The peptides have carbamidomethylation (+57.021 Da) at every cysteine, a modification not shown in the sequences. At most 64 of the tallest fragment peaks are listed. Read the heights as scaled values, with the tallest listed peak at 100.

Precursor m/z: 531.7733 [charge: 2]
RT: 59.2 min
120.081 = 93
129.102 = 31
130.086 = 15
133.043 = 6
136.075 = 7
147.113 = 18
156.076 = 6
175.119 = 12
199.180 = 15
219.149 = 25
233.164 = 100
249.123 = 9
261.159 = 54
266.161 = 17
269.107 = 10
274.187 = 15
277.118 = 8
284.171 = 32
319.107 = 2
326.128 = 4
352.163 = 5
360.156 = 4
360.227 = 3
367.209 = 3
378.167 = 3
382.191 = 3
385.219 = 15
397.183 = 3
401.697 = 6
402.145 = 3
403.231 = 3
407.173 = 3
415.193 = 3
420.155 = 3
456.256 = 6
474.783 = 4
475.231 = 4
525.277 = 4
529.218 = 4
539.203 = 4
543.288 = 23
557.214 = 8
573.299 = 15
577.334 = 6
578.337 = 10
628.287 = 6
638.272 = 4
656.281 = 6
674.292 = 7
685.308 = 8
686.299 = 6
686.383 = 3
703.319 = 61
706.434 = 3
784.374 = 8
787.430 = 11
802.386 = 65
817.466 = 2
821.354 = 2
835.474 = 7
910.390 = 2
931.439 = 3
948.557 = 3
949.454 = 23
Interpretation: IFVCSATHK, probability 99%
Calculated monoisotopic mass: 1061.5328 Da | Precursor error: -0.7 ppm | Explained intensity: 72% | Observed mass: 1061.532 Da | Cleavage: one end was not made by the enzyme | Order taken from the database: none
Marked peaks: F immonium = 120.081, y1-H2O = 129.102, y1-NH3 = 130.086, C(cam) immonium = 133.043, y1 = 147.113, a2 = 233.164, b2 = 261.159, y2-H2O = 266.161, y2 = 284.171, internal CSA = 319.107, y6(2+) = 352.163, b3 = 360.227, y3-H2O = 367.209, y3 = 385.219, internal SATH = 397.183, y7(2+) = 401.697, internal FVC = 407.173, internal CSAT = 420.155, y4 = 456.256, y8(2+) = 475.231, y5-H2O = 525.277, y5 = 543.288, y6-H2O = 685.308, y6 = 703.319, y7-H2O = 784.374, y7 = 802.386, y8-H2O = 931.439, y8 = 949.454

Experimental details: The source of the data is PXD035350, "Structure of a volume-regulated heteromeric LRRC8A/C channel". The study's record names Homo sapiens and Mus musculus. Digest: trypsin. What were the spectra measured on? Orbitrap Exploris 480.